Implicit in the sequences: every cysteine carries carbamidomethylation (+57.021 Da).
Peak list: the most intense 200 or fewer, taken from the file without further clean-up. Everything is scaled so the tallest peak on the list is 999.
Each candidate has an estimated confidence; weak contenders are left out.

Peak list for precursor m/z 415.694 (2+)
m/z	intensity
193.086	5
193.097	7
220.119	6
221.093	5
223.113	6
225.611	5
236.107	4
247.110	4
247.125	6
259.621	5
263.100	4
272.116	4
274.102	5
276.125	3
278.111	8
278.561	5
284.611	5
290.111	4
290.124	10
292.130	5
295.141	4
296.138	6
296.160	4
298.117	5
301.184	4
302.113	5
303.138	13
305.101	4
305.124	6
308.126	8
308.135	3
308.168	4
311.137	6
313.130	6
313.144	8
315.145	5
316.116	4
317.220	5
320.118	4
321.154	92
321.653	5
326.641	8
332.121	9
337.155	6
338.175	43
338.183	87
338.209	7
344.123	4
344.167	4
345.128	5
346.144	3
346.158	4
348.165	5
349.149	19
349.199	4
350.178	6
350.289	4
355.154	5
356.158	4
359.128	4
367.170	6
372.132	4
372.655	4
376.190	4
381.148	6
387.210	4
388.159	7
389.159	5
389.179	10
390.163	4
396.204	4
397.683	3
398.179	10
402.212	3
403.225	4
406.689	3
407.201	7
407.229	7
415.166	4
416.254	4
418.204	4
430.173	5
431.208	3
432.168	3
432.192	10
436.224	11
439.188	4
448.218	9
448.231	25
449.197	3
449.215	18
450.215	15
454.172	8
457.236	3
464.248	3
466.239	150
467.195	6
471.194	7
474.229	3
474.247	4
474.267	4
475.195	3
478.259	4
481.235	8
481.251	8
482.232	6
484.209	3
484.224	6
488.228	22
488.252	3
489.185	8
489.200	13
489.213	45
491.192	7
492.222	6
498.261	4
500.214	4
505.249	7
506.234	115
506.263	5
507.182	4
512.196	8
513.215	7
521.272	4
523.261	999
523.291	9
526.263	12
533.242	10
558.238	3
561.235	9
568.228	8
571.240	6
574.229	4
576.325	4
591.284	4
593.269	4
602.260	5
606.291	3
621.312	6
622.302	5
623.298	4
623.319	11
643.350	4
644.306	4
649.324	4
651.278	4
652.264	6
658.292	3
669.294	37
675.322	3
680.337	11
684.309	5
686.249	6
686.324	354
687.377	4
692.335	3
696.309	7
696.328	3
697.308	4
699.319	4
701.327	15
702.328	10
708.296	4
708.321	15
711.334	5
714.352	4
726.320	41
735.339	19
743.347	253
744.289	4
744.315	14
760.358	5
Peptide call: SGYGQYR, probability 99%
Mods: none
Chemical formula: C36H51N11O12
Matched intensity: 70%
Bonds covered: 5 of 6
Protein match: Nickel/cobalt transporter regulator (CCNA_02205, A0A0H3C9T6)
Order not fixed by the main ion series: Y6-R7
Fragment matches: int GY-CO at 193.10 | int GY at 221.09 | int GYG at 278.11 | b3-H2O at 290.11 | int QY at 292.13 | b3 at 308.13 | y2-NH3 at 321.15 | y2 at 338.18 | int YGQ at 349.15 | precursor-H2O^2 at 406.69 | y3-H2O at 448.23 | y3-NH3 at 449.22 | y3 at 466.24 | b5-H2O at 475.20 | y4-H2O at 505.25 | y4-NH3 at 506.23 | y4 at 523.26 | y5-NH3 at 669.29 | y5 at 686.32 | y6-NH3 at 726.32 | y6 at 743.35

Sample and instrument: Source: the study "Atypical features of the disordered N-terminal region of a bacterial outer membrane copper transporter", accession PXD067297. Derived from Caulobacter vibrioides NA1000. Digestion protease: trypsin. The spectra were recorded on timsTOF Pro.